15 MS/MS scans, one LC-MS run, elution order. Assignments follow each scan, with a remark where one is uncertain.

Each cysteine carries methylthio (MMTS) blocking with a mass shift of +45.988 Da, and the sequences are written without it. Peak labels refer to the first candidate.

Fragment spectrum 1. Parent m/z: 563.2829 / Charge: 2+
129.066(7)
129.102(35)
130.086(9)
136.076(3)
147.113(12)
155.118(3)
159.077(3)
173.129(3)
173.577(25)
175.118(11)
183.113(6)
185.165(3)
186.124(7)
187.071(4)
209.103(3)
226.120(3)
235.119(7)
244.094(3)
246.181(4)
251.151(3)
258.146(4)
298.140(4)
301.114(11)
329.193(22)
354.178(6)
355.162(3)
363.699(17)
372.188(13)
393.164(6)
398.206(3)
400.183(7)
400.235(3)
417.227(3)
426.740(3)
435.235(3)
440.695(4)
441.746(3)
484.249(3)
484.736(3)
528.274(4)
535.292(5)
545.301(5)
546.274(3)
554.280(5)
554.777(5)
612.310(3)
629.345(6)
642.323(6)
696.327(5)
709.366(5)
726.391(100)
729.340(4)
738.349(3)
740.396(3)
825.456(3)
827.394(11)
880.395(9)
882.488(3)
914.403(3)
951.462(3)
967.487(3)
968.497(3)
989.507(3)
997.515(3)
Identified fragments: y1 (175.118) | y3 (329.193) | y6 (629.345) | y7 (726.391) | y7^2 (363.699) | y8 (825.456) | y9 (882.488) | y9^2 (441.746) | y10 (997.515) | b2 (129.066) | b3 (244.094) | b4 (301.114) | b5 (400.183) | b11 (951.462) | y6-NH3 (612.310) | y7-NH3 (709.366) | a5 (372.188) | precursor-H2O^2 (554.280) | precursor-NH3^2 (554.777) | AD-CO internal (159.077) | GK internal (186.124) | AD internal (187.071) | PGKD internal (398.206)
Peptide: GADGVPGKDGPR, 0.99
Modified residues: none; Monoisotopic mass: 1124.5574 Da; Order taken from the database: G1-A2, G7-D9, G10-P11

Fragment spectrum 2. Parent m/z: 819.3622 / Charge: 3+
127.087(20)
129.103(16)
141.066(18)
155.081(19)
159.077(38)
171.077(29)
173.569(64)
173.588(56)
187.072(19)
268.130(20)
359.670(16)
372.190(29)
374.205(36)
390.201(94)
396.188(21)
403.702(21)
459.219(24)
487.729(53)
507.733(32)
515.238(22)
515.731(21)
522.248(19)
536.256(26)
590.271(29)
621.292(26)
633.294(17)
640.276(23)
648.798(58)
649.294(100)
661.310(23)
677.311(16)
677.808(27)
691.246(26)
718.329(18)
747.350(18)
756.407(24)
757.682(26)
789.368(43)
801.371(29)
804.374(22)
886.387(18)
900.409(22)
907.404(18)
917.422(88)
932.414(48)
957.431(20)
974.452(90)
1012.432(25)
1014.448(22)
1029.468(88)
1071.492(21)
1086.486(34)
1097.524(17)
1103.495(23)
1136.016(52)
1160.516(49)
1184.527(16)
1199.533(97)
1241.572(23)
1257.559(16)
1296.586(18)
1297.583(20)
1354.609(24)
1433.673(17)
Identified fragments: y4 (374.205) | y11 (1029.468) | y11^2 (515.238) | y12 (1086.486) | y13 (1199.533) | y14 (1296.586) | y14^2 (648.798) | y15^2 (677.311) | b2 (187.072) | b12 (1103.495) | b13 (1160.516) | b14 (1257.559) | y1-H2O (129.103) | y11-NH3 (1012.432) | y20-H2O^2 (900.409) | b10-H2O (886.387) | b11-H2O (957.431) | a2 (159.077) | P[Oxidation]GP internal (268.130) | P[Oxidation]GPQ internal (396.188) | P[Oxidation]GPQGH internal (590.271) | y14 13C (1297.583)
Peptide: GEP[Oxidation]GPQGHAGAQGPP[Oxidation]GP[Oxidation]P[Oxidation]GNNGSP[Oxidation]GGK, 0.35

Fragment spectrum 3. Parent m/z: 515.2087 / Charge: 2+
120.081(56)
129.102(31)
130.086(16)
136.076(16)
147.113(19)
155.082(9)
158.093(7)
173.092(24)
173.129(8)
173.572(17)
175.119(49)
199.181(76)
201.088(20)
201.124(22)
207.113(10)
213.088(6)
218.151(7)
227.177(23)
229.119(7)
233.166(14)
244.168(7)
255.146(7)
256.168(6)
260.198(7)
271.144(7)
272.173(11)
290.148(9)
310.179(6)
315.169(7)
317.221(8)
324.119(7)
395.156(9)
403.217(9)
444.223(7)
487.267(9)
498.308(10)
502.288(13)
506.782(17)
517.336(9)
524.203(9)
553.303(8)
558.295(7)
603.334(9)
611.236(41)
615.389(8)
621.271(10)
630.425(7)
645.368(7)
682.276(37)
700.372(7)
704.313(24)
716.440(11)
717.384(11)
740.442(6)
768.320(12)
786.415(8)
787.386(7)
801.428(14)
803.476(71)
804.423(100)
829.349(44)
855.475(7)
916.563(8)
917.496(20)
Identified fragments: y1 (175.119) | y2 (324.119) | y3 (395.156) | y4 (524.203) | y5 (611.236) | y6 (682.276) | y7 (829.349) | b2 (201.088) | y1-NH3 (158.093) | a2 (173.092) | imm. F (120.081)
Peptide: AEFASEACR, 0.99
Modified residues: only the fixed ones; Monoisotopic mass: 1028.4056 Da; Order taken from the database: A1-E2

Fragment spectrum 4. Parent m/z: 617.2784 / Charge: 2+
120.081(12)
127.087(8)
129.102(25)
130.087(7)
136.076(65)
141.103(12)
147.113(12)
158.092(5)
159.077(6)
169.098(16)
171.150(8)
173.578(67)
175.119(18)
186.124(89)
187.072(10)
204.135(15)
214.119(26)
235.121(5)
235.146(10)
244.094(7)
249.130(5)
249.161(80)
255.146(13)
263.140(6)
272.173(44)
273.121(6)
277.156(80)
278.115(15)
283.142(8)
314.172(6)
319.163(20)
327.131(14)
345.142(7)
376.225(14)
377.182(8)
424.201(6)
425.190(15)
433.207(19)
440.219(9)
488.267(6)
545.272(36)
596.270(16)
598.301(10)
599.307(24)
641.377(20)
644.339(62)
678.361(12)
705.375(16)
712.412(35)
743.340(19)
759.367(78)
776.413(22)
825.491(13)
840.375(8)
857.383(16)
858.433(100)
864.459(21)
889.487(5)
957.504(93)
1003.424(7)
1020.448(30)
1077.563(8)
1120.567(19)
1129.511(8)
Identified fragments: y1 (147.113) | y2 (204.135) | y3 (319.163) | y4 (433.207) | y5 (596.270) | y6 (743.340) | y7 (857.383) | y8 (1020.448) | b2 (214.119) | b3 (377.182) | y1-H2O (129.102) | y1-NH3 (130.087) | y8-NH3 (1003.424) | a2 (186.124) | imm. F (120.081) | imm. Y (136.076)
Peptide: NVYNFYNN[Deamidated]GK, 0.99
Modified residues: deamidation on N8; Monoisotopic mass: 1232.5462 Da; Order taken from the database: N1-V2

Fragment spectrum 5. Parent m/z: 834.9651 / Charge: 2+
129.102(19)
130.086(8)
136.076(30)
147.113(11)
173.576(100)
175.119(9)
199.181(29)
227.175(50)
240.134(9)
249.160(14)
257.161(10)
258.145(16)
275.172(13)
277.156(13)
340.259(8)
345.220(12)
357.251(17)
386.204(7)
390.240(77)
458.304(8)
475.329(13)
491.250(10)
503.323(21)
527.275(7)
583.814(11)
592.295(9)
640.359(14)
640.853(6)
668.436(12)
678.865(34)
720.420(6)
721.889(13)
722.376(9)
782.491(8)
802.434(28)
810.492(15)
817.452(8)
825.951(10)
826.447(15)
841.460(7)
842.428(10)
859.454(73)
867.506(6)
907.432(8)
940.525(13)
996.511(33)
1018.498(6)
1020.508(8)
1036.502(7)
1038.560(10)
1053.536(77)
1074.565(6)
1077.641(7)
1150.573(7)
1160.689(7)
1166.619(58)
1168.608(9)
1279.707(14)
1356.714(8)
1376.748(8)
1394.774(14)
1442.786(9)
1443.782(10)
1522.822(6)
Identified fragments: nothing assigned
Peptide: not identified

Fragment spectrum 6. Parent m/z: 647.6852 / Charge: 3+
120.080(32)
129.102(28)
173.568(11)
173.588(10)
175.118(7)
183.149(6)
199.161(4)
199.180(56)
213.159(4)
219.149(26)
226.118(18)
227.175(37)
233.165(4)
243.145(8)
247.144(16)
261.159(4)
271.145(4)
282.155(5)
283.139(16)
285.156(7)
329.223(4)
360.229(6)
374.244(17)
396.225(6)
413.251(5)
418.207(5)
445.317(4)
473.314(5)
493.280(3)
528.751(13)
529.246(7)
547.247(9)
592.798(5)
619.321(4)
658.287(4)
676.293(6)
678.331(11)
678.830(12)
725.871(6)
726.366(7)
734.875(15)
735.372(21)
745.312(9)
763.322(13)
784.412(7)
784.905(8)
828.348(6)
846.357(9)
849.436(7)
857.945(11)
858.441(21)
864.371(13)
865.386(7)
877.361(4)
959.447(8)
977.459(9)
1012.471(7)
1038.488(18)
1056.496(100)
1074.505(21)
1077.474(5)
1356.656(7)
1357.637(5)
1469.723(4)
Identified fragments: nothing assigned
Peptide: unassigned

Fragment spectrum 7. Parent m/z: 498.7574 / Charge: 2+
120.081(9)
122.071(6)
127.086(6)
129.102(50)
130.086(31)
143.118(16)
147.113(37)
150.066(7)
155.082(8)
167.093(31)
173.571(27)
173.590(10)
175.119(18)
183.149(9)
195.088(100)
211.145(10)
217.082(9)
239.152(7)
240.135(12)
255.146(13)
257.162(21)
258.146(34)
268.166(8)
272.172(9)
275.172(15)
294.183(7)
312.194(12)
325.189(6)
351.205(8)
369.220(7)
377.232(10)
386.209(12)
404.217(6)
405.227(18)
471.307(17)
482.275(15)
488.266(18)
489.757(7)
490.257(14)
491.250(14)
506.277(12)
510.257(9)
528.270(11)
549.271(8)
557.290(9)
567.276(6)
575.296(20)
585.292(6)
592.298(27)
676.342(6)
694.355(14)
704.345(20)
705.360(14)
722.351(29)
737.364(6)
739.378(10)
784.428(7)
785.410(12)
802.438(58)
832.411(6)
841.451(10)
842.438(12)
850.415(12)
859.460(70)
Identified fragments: y1 (147.113) | y2 (275.172) | y3 (404.217) | y4 (491.250) | y5 (592.298) | y7 (802.438) | y8 (859.460) | b2 (195.088) | b4 (405.227) | b5 (506.277) | b7 (722.351) | b8 (850.415) | y1-H2O (129.102) | y1-NH3 (130.086) | y2-H2O (257.162) | y2-NH3 (258.146) | y3-H2O (386.209) | y7-H2O (784.428) | y7-NH3 (785.410) | y8-H2O (841.451) | y8-NH3 (842.438) | b5-H2O (488.266) | b6-H2O (575.296) | b7-H2O (704.345) | b8-H2O (832.411) | a2 (167.093) | a4 (377.232) | a7 (694.355) | precursor-H2O^2 (489.757) | precursor-NH3^2 (490.257) | GP-CO internal (127.086) | GP internal (155.082) | PL-CO internal (183.149) | PL internal (211.145) | SE internal (217.082) | GPL internal (268.166) | PLT-H2O internal (294.183) | PLT internal (312.194) | PLTSE internal (528.270)
Peptide: HGPLTSEQK, 0.99
Modified residues: none; Monoisotopic mass: 995.5036 Da; Order taken from the database: P3-L4

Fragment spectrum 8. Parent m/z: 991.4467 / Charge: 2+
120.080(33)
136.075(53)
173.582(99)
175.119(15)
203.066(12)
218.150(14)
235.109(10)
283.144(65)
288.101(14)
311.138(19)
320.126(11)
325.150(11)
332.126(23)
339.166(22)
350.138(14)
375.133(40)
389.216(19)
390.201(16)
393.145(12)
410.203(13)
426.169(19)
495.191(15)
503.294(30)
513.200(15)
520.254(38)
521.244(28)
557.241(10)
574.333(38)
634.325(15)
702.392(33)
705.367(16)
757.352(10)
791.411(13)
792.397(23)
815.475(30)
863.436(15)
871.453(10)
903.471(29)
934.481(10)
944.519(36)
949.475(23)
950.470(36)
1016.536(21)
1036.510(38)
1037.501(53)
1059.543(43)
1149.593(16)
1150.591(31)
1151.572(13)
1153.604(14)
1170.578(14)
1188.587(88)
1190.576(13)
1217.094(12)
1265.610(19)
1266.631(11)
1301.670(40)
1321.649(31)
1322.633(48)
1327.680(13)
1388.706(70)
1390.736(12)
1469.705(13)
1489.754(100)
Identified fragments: y2 (218.150) | y4 (390.201) | y5 (521.244) | y6 (634.325) | y7 (705.367) | y8 (792.397) | y9 (863.436) | y10 (950.470) | y11 (1037.501) | y12 (1150.591) | y13 (1265.610) | y14 (1322.633) | y15 (1469.705) | b2 (311.138) | b3 (426.169) | b4 (513.200) | b4-H2O (495.191) | a2 (283.144) | FGD internal (320.126) | FDS-H2O internal (332.126) | FDS internal (350.138) | MGN[Deamidated]A internal (375.133) | imm. F (120.080) | imm. Y (136.075)
Peptide: YFDSFGDLSSASAIMGN[Deamidated]AK, 0.90
Modified residues: deamidation on N17; Monoisotopic mass: 1980.8775 Da; Order taken from the database: Y1-F2, G16-N17, A18-K19

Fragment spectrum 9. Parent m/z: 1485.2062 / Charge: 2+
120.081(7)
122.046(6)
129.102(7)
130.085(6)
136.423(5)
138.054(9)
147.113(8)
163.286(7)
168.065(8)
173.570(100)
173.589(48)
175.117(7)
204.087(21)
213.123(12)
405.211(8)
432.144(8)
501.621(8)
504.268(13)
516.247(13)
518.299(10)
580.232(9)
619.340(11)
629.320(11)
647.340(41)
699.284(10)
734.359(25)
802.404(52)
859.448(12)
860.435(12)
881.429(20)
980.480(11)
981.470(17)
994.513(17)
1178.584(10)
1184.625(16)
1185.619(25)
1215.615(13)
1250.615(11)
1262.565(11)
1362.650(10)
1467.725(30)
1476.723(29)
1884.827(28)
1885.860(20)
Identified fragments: y1 (147.113) | y4 (504.268) | y6 (734.359) | y7 (881.429) | y8 (994.513) | y10 (1250.615) | b3 (405.211) | b4 (518.299) | b5 (647.340) | y1-H2O (129.102) | y1-NH3 (130.085) | imm. F (120.081)
Peptide: KEFLEPDSWETLDQQQLFTEDELK with an M+1 precursor, 0.90
Modified residues: none; Monoisotopic mass: 2967.4026 Da; Order taken from the database: K1-F3, P6-Q14, T19-E20, D21-L23

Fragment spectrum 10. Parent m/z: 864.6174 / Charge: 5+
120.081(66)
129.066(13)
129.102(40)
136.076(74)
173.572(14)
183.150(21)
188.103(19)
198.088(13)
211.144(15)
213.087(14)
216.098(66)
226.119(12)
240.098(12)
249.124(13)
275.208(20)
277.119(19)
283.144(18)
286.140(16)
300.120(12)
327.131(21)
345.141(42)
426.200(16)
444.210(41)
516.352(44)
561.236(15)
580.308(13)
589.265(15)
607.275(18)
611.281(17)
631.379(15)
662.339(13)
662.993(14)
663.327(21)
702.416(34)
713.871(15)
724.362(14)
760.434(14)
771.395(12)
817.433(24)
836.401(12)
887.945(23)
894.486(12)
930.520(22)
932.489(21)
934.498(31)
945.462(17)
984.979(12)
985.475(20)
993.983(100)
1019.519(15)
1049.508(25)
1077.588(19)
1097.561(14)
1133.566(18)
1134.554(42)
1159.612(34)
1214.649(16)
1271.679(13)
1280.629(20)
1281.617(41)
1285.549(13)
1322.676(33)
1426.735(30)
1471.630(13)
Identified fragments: y2 (275.208) | y5 (516.352) | y6 (631.379) | y7 (702.416) | y9 (930.520) | y10 (1077.588) | y11 (1214.649) | y13 (1426.735) | y13^2 (713.871) | y16^2 (887.945) | y17^2 (945.462) | y18^2 (993.983) | y18^3 (662.993) | b2 (216.098) | b3 (345.141) | b4 (444.210) | b5 (607.275) | y1-H2O (129.102) | y18-H2O^2 (984.979) | y18-NH3^2 (985.475) | y19-NH3^2 (1049.508) | b2-H2O (198.088) | b3-H2O (327.131) | b4-H2O (426.200) | b5-H2O (589.265) | a2 (188.103) | GA internal (129.066) | PI-CO internal (183.150) | PI internal (211.144) | DP internal (213.087) | PQ internal (226.119) | FE-CO internal (249.124) | FE internal (277.119) | PDS internal (300.120) | imm. F (120.081) | imm. Y (136.076) | y18^3 13C (663.327)
Peptide: NTEVYPILSSALHDPQYFEQPDSFNPDHFLDAN[Deamidated]GALKK, 0.90
Modified residues: deamidation on N33; Monoisotopic mass: 4318.0495 Da; Order taken from the database: N1-T2, P6-Q20, S23-N25, P26-D27, L30-D31, G34-L36

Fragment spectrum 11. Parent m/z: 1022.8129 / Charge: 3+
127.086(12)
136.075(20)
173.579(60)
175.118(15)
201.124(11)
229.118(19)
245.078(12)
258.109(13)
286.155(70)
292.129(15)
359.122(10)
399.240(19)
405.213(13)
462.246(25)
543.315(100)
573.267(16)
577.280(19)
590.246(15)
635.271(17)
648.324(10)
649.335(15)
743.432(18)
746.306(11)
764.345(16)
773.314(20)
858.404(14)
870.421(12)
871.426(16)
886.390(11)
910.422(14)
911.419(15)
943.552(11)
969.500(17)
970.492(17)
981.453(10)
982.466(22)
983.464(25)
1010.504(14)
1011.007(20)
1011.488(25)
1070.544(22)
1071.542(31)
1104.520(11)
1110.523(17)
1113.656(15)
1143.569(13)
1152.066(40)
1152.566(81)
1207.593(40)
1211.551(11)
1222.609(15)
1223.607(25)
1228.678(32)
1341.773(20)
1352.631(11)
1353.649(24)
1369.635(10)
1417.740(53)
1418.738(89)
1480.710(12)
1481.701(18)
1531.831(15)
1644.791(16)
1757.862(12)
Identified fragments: y1 (175.118) | y3 (462.246) | y4 (577.280) | y6 (871.426) | y7 (970.492) | y8 (1071.542) | y11 (1418.738) | y12 (1531.831) | y16^2 (982.466) | y17^2 (1011.007) | y19^2 (1152.566) | b2 (229.118) | b5 (635.271) | b23^2 (1353.649) | y19-H2O^2 (1143.569) | y20-H2O^2 (1207.593) | b6-NH3 (746.306) | a2 (201.124) | DEN internal (359.122) | imm. Y (136.075)
Peptide: LDENYQPWGSESELPLHTVFFN[Deamidated]TWR, 0.98
Modified residues: deamidation on N22; Monoisotopic mass: 3065.4196 Da; Order taken from the database: L1-D2, E3-Y5, P7-W8, S10-E13, P15-H17

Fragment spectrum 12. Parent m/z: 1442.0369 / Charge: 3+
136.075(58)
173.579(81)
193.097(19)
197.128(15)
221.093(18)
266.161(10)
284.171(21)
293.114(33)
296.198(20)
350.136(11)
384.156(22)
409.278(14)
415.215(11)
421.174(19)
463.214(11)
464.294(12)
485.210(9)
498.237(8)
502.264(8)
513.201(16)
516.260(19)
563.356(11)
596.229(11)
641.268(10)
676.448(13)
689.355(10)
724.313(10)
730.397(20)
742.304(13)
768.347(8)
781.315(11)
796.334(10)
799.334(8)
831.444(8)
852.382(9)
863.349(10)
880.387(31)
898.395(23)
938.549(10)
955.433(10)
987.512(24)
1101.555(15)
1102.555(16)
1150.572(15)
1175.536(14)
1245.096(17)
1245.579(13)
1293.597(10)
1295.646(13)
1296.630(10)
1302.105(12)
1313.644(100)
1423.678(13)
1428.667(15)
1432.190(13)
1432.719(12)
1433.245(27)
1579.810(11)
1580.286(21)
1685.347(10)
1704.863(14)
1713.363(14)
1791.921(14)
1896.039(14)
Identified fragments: y2 (284.171) | y3 (415.215) | y4 (516.260) | y6 (730.397) | y9 (1101.555) | y11 (1313.644) | y12 (1428.667) | y19^2 (1150.572) | y22^2 (1302.105) | y24^2 (1432.190) | y30^2 (1713.363) | b2 (221.093) | b3 (384.156) | b4 (513.201) | b5 (641.268) | b6 (742.304) | b7 (799.334) | b8 (898.395) | b9 (955.433) | y2-H2O (266.161) | y11-H2O (1295.646) | y11-NH3 (1296.630) | y22-NH3^2 (1293.597) | y24-NH3^2 (1423.678) | y30-NH3^2 (1704.863) | b7-H2O (781.315) | b8-H2O (880.387) | b12-NH3 (1245.579) | a2 (193.097) | PV internal (197.128) | YE internal (293.114) | PVV internal (296.198) | YEQ internal (421.174) | PFEK internal (502.264) | imm. Y (136.075) | y9 13C (1102.555)
Peptide: GYYEQTGVGPLPVVLFN[Deamidated]GMPFEKEQLDPDELETITMHK with an M+1 precursor, 0.90
Modified residues: deamidation on N17; Monoisotopic mass: 4322.0803 Da; Order taken from the database: G1-Y2, P10-V14, L15-F16, N17-M19, P20-L26, P28-D29, E30-E32, T33-I34, H37-K38

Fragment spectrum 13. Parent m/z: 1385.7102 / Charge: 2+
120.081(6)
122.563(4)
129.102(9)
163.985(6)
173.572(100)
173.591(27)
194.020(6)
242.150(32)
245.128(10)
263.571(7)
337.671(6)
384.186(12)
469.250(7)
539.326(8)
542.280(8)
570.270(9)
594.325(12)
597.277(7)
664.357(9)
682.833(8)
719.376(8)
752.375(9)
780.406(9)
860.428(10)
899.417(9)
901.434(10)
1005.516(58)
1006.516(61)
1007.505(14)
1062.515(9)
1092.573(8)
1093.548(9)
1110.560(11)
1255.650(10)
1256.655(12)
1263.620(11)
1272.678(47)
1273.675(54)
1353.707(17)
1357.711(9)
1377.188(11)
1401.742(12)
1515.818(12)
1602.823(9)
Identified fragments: y5 (594.325) | y6 (780.406) | y8 (1005.516) | y11 (1272.678) | y12 (1401.742) | b2 (242.150) | b11 (1256.655) | y1-H2O (129.102) | y11-NH3 (1255.650) | b4-NH3 (469.250) | precursor-NH3^2 (1377.188) | PQWAN internal (597.277) | imm. F (120.081) | y8 13C (1006.516) | y11 13C (1273.675)
Peptide: LQFPLPSAQ[Deamidated]WSLEPGIPQWANYVK, 0.55

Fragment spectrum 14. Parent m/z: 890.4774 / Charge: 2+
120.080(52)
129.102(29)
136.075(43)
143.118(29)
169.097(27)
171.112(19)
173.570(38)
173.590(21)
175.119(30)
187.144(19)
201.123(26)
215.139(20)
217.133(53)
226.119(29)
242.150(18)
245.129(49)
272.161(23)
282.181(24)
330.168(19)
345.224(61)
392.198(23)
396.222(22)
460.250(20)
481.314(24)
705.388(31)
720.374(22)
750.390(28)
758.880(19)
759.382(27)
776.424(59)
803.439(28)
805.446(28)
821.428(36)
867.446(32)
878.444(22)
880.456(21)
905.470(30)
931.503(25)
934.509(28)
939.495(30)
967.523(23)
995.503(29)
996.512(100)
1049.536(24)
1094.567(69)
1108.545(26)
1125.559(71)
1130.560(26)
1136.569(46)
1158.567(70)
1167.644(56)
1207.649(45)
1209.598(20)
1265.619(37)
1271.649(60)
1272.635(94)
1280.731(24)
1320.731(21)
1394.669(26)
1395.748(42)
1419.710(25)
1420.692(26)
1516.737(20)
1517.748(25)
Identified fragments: y1 (175.119) | y3 (345.224) | y4 (460.250) | y6 (720.374) | y7 (867.446) | y8 (995.503) | y9 (1158.567) | y10 (1271.649) | b2 (171.112) | b5 (396.222) | y7-CH4SO (803.439) | y8-CH4SO (931.503) | y9-CH4SO (1094.567) | y10-CH4SO (1207.649) | y11-CH4SO (1320.731) | a2 (143.118) | GPA internal (226.119) | PAL internal (282.181) | imm. F (120.080) | imm. Y (136.075)
Peptide: GLGPALLYQFLM[Oxidation]N[Deamidated]GIR, 0.99
Modified residues: oxidation on M12 and deamidation on N13; Monoisotopic mass: 1778.9389 Da; Order taken from the database: G1-L2, G3-A5, L11-M12, G14-I15

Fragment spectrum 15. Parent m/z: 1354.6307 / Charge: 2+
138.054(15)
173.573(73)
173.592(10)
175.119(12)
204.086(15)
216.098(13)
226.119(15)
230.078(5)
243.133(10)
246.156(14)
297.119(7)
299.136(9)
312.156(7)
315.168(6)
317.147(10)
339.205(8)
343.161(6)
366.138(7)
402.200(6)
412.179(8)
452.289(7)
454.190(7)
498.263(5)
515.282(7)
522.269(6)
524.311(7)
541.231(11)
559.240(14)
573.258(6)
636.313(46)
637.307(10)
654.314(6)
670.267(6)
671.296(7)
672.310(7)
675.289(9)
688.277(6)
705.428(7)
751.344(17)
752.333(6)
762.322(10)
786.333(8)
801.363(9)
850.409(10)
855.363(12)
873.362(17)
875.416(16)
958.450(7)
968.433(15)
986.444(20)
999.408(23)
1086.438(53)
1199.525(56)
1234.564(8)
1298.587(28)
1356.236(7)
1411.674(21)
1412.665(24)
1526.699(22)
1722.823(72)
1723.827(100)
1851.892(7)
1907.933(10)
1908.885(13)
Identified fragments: y1 (175.119) | y2 (246.156) | y4 (522.269) | y5 (636.313) | y6 (751.344) | y7 (850.409) | y8 (999.408) | y9 (1086.438) | y10 (1199.525) | y11 (1298.587) | y12 (1411.674) | y13 (1526.699) | y15 (1722.823) | b8 (801.363) | b10 (986.444) | b5-H2O (412.179) | b7-H2O (654.314) | b10-H2O (968.433) | a10 (958.450) | QP internal (226.119) | DN internal (230.078) | LE internal (243.133) | PVD internal (312.156) | N[Deamidated]GGL internal (343.161) | PVDLV internal (524.311) | y12 13C (1412.665) | y15 13C (1723.827)
Peptide: ISN[Deamidated]GGLEEGQPVDLVLSCVDNFEAR, 0.85 / ISNGGLEEGQ[Deamidated]PVDLVLSCVDNFEAR, 0.10
These differ only in where the modification sits.
Modified residues: deamidation on N3; Monoisotopic mass: 2707.2469 Da; Order taken from the database: I1-E8, G9-Q10, P11-V12, F22-E23

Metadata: Species of origin: Mus musculus. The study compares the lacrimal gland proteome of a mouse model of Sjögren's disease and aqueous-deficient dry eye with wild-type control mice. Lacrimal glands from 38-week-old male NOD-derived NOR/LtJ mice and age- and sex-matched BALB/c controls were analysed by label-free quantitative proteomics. Sample details: material: lacrimal gland; strain: BALB/c; health: healthy control; time: 38 weeks of age; extract: urea lysate, S-Trap tryptic digest. Protease used: trypsin. Instrument: Orbitrap Fusion ETD; fragmentation: HCD.